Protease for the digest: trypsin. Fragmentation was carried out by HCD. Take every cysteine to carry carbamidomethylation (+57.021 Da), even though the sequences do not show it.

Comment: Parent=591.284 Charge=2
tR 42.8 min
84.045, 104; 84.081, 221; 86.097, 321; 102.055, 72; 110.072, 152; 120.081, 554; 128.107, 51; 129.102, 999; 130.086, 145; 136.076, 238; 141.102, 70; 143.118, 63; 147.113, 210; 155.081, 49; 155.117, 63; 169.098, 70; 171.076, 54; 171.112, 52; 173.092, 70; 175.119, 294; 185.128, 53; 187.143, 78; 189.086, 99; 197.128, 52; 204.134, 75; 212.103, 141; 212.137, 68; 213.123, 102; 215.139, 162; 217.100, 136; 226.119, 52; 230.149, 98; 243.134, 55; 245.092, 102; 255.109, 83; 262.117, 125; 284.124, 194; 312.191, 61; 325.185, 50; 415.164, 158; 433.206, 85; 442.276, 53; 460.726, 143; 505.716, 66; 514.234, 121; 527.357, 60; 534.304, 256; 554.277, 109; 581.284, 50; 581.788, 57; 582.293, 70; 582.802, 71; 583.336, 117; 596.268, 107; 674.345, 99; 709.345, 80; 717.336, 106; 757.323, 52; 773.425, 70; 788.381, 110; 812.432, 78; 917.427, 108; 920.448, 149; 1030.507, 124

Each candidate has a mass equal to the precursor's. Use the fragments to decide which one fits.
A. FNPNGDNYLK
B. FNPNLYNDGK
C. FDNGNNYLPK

Best fit: B
Series b and y, matched ions: 5 for A, 8 for B and 1 for C.

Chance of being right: 99%
Ions assigned: 129.102 (y(1)-H2O) | 120.081 (imm F) | 86.097 (imm L/I) | 136.076 (imm Y) | 84.081 (imm K-NH3) | 147.113 (y(1)) | 920.448 (y(8)) | 130.086 (y(1)-NH3) | 460.726 (y(8)++) | 262.117 (b(2)) | 596.268 (y(5)) | 245.092 (b(2)-NH3) | 433.206 (y(4)) | 709.345 (y(6)) | 204.134 (y(2)) | 325.185 (internal-PNL)
Likely co-fragmented peptide: TKPADMVIEAYGHGQR, 3+, precursor 591.63. Ions: 175.119 (y(1)) | 230.149 (b(2)) | 554.277 (y(5)) | 788.381 (y(7)) | 917.427 (y(8)) | 1030.507 (y(9))